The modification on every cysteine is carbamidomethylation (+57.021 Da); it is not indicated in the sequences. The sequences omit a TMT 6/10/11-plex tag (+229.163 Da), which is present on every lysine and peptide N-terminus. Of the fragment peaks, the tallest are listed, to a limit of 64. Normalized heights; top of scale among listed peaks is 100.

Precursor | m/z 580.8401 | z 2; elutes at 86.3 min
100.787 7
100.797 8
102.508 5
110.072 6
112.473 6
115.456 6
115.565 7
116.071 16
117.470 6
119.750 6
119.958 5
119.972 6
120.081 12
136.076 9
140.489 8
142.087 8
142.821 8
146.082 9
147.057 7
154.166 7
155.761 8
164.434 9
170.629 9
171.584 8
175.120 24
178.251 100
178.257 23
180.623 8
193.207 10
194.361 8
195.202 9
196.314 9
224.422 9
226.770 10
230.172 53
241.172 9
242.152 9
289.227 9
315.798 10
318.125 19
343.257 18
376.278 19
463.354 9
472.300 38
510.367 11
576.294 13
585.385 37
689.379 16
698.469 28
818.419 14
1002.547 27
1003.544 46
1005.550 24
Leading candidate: LEILQCR
Assignment confidence: 0.95
Other possibilities: none
Formula: C47[13C]4H90N13[15N]O14S
Monoisotopic mass: 1159.6586 Da
Matched intensity: 32%
Cleavages seen: 5 of 6
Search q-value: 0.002
Protein match: Endoribonuclease YoeB (Dhaf_2605, B8FVC3)
Residues: 75-81
Observed mass: 1159.666 Da
Ions assigned:
- cleaved tag, 230.17
- b2, 472.30
- b3, 585.39
- b4, 698.47
- y1, 175.12
- y2-NH3, 318.13
- b1, 343.26
- y5, 689.38
- y6, 818.42
- y4, 576.29

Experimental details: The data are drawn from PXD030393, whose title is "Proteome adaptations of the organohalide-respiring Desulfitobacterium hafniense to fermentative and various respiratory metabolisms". The sample material stems from Desulfitobacterium hafniense DCB-2. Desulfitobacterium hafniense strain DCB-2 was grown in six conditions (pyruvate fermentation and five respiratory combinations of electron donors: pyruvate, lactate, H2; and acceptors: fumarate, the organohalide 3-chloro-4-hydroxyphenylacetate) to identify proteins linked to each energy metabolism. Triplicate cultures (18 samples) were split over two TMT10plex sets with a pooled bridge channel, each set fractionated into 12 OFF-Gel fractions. The sample: strain: DCB-2; material: cells; extract: OFF-Gel peptide fraction; fraction: 08. The proteins had been digested by trypsin. The measurements used Orbitrap Fusion Lumos as the mass spectrometer and HCD for fragmentation.